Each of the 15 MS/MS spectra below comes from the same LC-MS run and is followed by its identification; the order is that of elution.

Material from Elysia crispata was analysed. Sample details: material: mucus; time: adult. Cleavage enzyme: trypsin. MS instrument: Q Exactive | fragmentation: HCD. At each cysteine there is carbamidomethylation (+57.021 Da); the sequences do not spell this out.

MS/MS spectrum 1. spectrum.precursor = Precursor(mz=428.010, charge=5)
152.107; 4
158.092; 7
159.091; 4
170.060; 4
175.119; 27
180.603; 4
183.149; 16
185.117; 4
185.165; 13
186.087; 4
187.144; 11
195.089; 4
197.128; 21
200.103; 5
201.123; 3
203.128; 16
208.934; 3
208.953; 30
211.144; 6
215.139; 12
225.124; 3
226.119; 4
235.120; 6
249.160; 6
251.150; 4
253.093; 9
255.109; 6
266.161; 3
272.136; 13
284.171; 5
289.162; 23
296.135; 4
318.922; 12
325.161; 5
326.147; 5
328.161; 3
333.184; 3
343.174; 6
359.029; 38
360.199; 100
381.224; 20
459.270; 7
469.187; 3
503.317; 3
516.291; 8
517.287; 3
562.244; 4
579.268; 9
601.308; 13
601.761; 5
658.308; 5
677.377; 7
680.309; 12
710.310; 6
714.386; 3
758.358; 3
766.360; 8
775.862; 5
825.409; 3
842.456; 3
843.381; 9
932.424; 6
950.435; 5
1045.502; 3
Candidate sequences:
1) LTGHHETSSIHDFSAGVANR [0.90]
Molecular formula: C90H138N30O31; Explained intensity: 48%; Bonds covered: 8 of 19
Peak annotations: 158.092 y1-NH3; 175.119 y1; 180.603 y3++; 186.087 int(AN); 187.144 a2; 195.089 int(GH); 197.128 b2-H2O; 201.123 int(SI); 215.139 b2; 251.150 int(IH); 253.093 int(HD); 272.136 y2-NH3; 289.162 y2; 296.135 int(TGH); 343.174 y3-NH3; 360.199 y3; 459.270 y4; 516.291 y5; 658.308 b12++; 758.358 b7-H2O; 932.424 b9-H2O; 950.435 b9; 1045.502 b10-H2O

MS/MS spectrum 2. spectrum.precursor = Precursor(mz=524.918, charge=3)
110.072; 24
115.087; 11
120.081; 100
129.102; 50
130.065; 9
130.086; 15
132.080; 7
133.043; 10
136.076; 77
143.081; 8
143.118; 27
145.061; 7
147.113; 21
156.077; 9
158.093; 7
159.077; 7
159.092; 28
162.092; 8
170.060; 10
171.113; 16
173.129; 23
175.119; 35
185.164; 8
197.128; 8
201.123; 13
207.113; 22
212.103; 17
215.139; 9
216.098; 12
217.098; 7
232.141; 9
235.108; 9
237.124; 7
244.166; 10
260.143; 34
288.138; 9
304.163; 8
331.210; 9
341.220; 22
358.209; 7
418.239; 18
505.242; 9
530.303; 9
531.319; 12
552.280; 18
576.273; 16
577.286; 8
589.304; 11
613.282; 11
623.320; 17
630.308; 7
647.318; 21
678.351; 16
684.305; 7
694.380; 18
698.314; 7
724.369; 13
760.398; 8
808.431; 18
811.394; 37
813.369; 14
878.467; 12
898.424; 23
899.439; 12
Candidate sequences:
1) HQAFEAELAANSER [0.99]
Molecular formula: C66H101N21O24; Explained intensity: 23%; Bonds covered: 8 of 13
Peak annotations: 110.072 immonium H; 120.081 immonium F; 158.093 y1-NH3; 175.119 y1; 304.163 y2; 505.242 y4; 576.273 y5; 613.282 b5; 647.318 y6; 684.305 b6; 760.398 y7

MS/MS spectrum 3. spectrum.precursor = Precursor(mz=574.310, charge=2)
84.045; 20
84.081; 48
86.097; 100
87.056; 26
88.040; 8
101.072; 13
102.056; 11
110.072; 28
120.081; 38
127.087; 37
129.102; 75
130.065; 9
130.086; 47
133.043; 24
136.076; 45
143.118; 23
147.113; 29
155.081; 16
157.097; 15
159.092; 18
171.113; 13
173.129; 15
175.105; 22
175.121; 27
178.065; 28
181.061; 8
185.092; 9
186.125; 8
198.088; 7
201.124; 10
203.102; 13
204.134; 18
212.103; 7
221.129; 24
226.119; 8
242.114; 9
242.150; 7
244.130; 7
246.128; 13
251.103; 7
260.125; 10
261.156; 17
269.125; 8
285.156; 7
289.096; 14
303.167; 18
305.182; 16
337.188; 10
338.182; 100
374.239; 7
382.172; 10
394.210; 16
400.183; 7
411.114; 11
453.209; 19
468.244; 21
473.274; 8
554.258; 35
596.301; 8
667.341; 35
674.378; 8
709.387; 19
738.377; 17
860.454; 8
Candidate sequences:
1) GPNGLLQYTGK [0.99]
Molecular formula: C51H82N14O16; Explained intensity: 43%; Bonds covered: 8 of 10
Peak annotations: 84.045 immonium Q-NH3; 84.081 immonium K-NH3; 86.097 immonium L/I; 87.056 immonium N; 101.072 immonium Q; 127.087 a2; 129.102 y1-H2O; 130.086 y1-NH3; 136.076 immonium Y; 147.113 y1; 155.081 b2; 186.125 y2-H2O; 204.134 y2; 269.125 b3; 285.156 int(NGL); 305.182 y3; 468.244 y4; 596.301 y5; 709.387 y6

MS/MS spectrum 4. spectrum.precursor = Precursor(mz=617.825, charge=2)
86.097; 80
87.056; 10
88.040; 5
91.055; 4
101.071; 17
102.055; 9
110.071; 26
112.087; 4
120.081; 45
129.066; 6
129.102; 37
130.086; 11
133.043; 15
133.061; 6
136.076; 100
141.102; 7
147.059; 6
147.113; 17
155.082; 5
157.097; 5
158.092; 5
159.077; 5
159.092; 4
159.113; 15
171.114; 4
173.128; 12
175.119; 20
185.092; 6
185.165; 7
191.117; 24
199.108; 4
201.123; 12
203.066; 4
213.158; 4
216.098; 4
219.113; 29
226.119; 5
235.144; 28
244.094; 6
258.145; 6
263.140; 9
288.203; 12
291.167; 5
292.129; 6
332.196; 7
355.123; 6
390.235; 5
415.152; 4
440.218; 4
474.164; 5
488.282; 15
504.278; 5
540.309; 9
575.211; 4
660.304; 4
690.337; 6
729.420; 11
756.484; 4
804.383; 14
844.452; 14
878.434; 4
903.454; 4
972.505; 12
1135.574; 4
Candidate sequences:
1) VYQDQLAEIR [0.98]
Molecular formula: C54H87N15O18; Explained intensity: 44%; Bonds covered: 7 of 9
Peak annotations: 86.097 immonium L/I; 88.040 immonium D; 101.071 immonium Q; 102.055 immonium E; 112.087 immonium R-NH3; 136.076 immonium Y; 158.092 y1-NH3; 175.119 y1; 235.144 a2; 263.140 b2; 288.203 y2; 488.282 y4; 729.420 y6; 844.452 y7; 972.505 y8; 1135.574 y9
Likely interfering peptide: AFLVNADNVGSK (2+, m/z 617.82): 147.113 y1; 219.113 b2; 291.167 y3; 332.196 b3; 390.235 y4; 504.278 y5; 690.337 y7; 804.383 y8; 903.454 y9

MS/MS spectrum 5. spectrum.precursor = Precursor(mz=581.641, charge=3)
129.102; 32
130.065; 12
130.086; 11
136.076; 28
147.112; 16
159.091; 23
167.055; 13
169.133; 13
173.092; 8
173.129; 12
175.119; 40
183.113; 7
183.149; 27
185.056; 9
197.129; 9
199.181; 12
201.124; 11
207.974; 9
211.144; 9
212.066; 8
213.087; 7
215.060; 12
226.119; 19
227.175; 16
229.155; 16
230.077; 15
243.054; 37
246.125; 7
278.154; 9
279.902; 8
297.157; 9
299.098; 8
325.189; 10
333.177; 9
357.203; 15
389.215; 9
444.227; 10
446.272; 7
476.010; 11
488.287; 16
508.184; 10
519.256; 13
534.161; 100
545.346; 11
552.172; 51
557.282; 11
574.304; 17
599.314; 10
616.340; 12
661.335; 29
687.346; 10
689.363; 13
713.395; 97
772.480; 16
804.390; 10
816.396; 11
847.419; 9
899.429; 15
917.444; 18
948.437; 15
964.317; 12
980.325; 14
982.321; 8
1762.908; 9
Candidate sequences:
1) KWEATAETLPQVVDR [0.99]
Molecular formula: C77H123N21O25; Explained intensity: 27%; Bonds covered: 9 of 14
Peak annotations: 159.091 immonium W; 175.119 y1; 325.189 int(PQV); 357.203 y6++; 389.215 y3; 444.227 b3; 488.287 y4; 599.314 y5-NH3; 616.340 y5; 687.346 b6; 713.395 y6; 816.396 b7; 899.429 b8-H2O; 917.444 b8

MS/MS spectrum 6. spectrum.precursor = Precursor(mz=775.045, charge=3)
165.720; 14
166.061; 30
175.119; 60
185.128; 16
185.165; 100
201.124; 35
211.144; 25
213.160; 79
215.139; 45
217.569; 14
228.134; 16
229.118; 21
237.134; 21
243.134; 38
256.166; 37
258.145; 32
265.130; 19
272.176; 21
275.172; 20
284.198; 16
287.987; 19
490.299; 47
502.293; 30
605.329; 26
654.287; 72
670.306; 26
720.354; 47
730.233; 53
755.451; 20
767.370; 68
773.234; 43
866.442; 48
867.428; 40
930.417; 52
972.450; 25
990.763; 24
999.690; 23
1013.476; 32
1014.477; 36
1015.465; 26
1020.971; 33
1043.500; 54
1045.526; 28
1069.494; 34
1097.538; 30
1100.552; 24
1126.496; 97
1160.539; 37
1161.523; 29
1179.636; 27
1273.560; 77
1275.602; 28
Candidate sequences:
1) VLAPPGGGSSNIFGGYEDDSQKK [0.90]
Molecular formula: C101H155N27O36; Explained intensity: 29%; Bonds covered: 8 of 22
Peak annotations: 185.165 a2; 213.160 b2; 284.198 b3; 490.299 y4; 605.329 y5; 720.354 y6; 1069.494 y9; 1126.496 y10; 1179.636 b13-H2O; 1273.560 y11

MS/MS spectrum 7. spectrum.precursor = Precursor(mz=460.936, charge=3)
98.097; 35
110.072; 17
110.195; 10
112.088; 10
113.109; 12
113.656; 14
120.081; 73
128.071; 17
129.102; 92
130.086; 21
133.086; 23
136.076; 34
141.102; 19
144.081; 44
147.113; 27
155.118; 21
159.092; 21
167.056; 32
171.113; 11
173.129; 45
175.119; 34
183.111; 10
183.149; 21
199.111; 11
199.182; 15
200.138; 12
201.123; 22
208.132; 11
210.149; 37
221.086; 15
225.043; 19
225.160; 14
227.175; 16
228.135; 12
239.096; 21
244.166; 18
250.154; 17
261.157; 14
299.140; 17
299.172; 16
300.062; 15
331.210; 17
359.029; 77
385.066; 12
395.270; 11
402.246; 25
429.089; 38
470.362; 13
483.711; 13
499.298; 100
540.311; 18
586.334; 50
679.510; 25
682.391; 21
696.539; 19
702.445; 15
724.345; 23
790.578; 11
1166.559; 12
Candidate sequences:
1) LQNLAAALSPAGVR [0.98]
Molecular formula: C60H105N19O18; Explained intensity: 20%; Bonds covered: 7 of 13
Peak annotations: 112.088 immonium R-NH3; 175.119 y1; 250.154 y5++; 331.210 y3; 402.246 y4; 499.298 y5; 540.311 b5; 586.334 y6; 682.391 b7

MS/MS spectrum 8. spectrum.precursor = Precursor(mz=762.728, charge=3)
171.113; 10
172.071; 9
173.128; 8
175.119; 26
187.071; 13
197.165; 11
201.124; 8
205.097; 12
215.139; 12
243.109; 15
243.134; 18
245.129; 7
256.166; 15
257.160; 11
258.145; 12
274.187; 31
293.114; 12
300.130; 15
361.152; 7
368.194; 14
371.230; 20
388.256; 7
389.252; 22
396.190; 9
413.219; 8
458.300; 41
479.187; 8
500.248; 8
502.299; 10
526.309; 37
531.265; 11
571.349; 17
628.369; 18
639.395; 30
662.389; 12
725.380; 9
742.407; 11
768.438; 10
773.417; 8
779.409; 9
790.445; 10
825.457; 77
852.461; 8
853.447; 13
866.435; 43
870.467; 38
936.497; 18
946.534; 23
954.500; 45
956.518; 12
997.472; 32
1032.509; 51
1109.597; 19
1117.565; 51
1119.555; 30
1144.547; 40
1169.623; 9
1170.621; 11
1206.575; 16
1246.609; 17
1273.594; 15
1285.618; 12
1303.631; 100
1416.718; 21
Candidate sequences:
1) KIESLGNQIGEYEGELHTLR [0.99]
Molecular formula: C99H160N28O34; Explained intensity: 58%; Bonds covered: 15 of 19
Peak annotations: 172.071 int(GN); 173.128 int(SL-CO); 175.119 y1; 187.071 int(GE); 201.124 int(SL); 215.139 int(TL); 243.109 int(NQ); 243.134 int(IE); 258.145 int(SLG); 293.114 int(EY); 300.130 int(GNQ); 371.230 b3; 389.252 y3; 526.309 y4; 571.349 b5; 628.369 b6; 639.395 y5; 725.380 b7-NH3; 742.407 b7; 768.438 y6; 825.457 y7; 852.461 b8-H2O; 853.447 b8-NH3; 870.467 b8; 936.497 y8-H2O; 954.500 y8; 1117.565 y9; 1169.623 b11; 1170.621 b11 iso1; 1246.609 y10; 1285.618 y11-H2O; 1303.631 y11; 1416.718 y12
Likely interfering peptide: GLGGQYGVQGFPTIK (2+, m/z 761.41): 171.113 b2; 458.300 y4; 662.389 y6; 790.445 y7; 946.534 y9; 1109.597 y10

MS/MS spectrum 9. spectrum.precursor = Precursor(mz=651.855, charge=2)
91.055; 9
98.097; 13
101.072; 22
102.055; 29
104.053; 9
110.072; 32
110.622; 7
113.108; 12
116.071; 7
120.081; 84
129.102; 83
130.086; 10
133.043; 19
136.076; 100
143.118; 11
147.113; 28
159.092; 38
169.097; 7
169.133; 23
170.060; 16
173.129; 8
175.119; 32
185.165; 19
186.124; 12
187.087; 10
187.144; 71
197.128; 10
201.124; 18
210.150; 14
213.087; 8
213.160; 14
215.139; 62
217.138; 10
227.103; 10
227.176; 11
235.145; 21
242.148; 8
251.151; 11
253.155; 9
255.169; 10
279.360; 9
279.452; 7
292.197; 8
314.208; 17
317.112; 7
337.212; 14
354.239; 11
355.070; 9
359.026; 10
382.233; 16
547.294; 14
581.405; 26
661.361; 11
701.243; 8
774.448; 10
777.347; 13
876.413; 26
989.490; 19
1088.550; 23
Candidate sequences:
1) TLVLVDDWSVR [0.99]
Molecular formula: C59H95N15O18; Explained intensity: 27%; Bonds covered: 6 of 10
Peak annotations: 159.092 immonium W; 175.119 y1; 187.144 a2; 197.128 b2-H2O; 215.139 b2; 314.208 b3; 547.294 y4; 777.347 y6; 876.413 y7; 989.490 y8; 1088.550 y9

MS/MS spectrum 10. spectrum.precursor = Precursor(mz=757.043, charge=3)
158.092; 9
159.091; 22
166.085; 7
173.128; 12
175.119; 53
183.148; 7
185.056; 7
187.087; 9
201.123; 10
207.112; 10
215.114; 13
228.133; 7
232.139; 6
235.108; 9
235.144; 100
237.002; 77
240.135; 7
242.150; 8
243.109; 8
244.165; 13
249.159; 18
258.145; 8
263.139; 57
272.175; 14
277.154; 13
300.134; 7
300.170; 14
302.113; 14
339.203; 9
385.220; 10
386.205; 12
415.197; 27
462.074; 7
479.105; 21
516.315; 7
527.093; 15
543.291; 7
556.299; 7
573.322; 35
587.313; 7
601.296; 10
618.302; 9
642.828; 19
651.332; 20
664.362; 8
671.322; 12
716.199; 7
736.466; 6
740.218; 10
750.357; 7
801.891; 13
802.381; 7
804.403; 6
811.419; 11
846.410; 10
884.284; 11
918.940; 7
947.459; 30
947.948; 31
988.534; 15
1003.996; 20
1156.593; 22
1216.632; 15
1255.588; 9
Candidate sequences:
1) VYIGSFWDQPLQFDQNRR [0.90]
Molecular formula: C104H149N29O29; Explained intensity: 55%; Bonds covered: 8 of 17
Peak annotations: 158.092 y1-NH3; 159.091 immonium W; 175.119 y1; 207.112 int(SF-CO); 215.114 int(QN-CO); 235.108 int(SF); 235.144 a2; 240.135 int(IGS-H2O); 242.150 int(LQ); 243.109 int(QN); 249.159 int(YI-CO); 258.145 int(IGS); 263.139 b2; 277.154 int(YI); 302.113 int(WD); 339.203 int(QPL); 556.299 y4-NH3; 573.322 y4; 587.313 y9++; 601.296 int(PLQFD); 642.828 y10-NH3++; 651.332 y10++; 671.322 y5-NH3; 801.891 y12++; 918.940 y14++; 947.459 y15++; 1003.996 y16++; 1156.593 y9-NH3

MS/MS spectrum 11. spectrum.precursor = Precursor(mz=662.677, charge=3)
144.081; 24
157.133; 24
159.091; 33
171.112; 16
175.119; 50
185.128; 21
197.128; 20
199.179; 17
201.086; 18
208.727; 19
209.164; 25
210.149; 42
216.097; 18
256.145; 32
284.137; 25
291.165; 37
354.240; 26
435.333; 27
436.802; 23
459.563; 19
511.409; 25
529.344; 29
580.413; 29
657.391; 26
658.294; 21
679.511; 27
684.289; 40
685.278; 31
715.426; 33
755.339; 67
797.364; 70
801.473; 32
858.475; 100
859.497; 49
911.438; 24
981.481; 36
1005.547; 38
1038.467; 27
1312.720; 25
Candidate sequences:
1) HGWSTDLLAFGSGGALLQR [0.90]
Molecular formula: C89H136N26O26; Explained intensity: 29%; Bonds covered: 5 of 18
Peak annotations: 159.091 immonium W; 175.119 y1; 529.344 y4; 797.364 b7; 858.475 y9; 981.481 b9; 1005.547 y10

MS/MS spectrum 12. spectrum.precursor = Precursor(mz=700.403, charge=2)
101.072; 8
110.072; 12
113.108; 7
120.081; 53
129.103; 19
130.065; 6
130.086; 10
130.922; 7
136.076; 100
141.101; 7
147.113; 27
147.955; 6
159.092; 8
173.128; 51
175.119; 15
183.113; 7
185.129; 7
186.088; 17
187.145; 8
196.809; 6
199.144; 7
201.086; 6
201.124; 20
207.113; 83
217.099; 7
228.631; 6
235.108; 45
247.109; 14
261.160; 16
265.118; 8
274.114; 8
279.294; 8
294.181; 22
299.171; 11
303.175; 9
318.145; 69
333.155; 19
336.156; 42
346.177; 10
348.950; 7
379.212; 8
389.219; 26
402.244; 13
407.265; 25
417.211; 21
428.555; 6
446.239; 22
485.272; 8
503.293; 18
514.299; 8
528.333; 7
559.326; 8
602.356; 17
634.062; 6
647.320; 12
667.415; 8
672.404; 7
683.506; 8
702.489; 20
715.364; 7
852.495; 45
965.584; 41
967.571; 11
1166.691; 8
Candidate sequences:
1) AYTVLGQFLLFK [0.99]
Molecular formula: C70H106N14O16; Explained intensity: 72%; Bonds covered: 8 of 11
Peak annotations: 101.072 immonium Q; 120.081 immonium F; 129.103 y1-H2O; 130.086 y1-NH3; 136.076 immonium Y; 147.113 y1; 173.128 int(TV-CO); 183.113 int(TV-H2O); 186.088 int(GQ); 201.124 int(TV); 207.113 a2; 217.099 b2-H2O; 235.108 b2; 247.109 int(YT-H2O); 261.160 int(FL); 265.118 int(YT); 294.181 y2; 299.171 int(LGQ); 318.145 b3-H2O; 333.155 int(GQF); 336.156 b3; 389.219 int(QFL); 407.265 y3; 417.211 b4-H2O; 446.239 int(LGQF); 667.415 y5; 852.495 y7; 965.584 y8

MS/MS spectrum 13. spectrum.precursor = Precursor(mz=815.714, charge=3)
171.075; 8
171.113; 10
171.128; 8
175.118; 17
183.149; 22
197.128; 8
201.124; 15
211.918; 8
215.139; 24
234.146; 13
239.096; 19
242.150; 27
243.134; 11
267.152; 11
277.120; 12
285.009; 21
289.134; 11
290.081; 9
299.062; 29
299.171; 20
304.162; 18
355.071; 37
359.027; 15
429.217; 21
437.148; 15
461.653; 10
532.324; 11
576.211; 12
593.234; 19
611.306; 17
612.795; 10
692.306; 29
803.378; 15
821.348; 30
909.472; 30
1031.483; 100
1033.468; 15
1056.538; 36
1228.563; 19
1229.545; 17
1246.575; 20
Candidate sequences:
1) AGLQFFECFVNTPIEVCEER [0.90]
Molecular formula: C108H161N27O34S2; Explained intensity: 43%; Bonds covered: 8 of 19
Peak annotations: 175.118 y1; 242.150 b3; 299.171 int(GLQ); 304.162 y2; 437.148 int(FEC); 576.211 y4-NH3; 593.234 y4; 692.306 y5; 821.348 y6; 1031.483 y8; 1228.563 y10-H2O; 1229.545 y10-NH3; 1246.575 y10

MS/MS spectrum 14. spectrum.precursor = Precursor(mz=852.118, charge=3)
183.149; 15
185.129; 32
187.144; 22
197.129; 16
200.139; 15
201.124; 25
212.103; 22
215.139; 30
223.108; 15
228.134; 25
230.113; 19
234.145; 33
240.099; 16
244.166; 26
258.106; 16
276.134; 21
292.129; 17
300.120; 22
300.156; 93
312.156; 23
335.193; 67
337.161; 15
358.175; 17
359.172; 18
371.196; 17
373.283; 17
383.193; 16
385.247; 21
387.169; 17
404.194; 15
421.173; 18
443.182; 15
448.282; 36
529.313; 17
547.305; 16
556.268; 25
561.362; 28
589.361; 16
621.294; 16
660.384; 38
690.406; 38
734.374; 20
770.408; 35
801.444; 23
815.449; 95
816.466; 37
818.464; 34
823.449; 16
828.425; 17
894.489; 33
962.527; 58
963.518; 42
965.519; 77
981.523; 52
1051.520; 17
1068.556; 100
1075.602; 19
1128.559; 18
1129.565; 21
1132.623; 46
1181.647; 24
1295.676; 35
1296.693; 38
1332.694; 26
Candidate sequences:
1) GHAAPILYAAWAEAGLFPESELLK [0.99]
Molecular formula: C121H180N28O33; Explained intensity: 29%; Bonds covered: 13 of 23
Peak annotations: 187.144 y3++; 240.099 int(EAG-H2O); 258.106 int(EAG); 337.161 b4; 373.283 y3; 387.169 int(WAE); 547.305 b6; 589.361 y5; 660.384 b7; 815.449 y7; 823.449 b8; 894.489 b9; 962.527 y8; 965.519 b10; 1075.602 y9; 1132.623 y10; 1332.694 y12
Likely interfering peptide: LADLTQQFQTLNLSYQELLTSK (3+, m/z 852.12): 185.129 b2; 234.145 y2; 300.156 b3; 335.193 y3; 561.362 y5; 690.406 y6; 770.408 b7; 818.464 y7; 981.523 y8; 1068.556 y9; 1181.647 y10; 1295.676 y11

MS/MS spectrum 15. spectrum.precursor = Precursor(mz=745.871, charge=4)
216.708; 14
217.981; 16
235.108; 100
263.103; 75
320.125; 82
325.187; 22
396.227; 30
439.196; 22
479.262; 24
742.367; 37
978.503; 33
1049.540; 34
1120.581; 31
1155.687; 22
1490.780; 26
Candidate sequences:
1) DFGFPVGAATLADEVGVDVAAHVHEDLTK [0.90]
Molecular formula: C133H202N34O44; Explained intensity: 83%; Bonds covered: 7 of 28
Peak annotations: 235.108 a2; 263.103 b2; 320.125 b3; 325.187 int(PVGA); 396.227 int(PVGAA); 742.367 y6; 978.503 y8; 1049.540 y9; 1120.581 y10; 1490.780 y14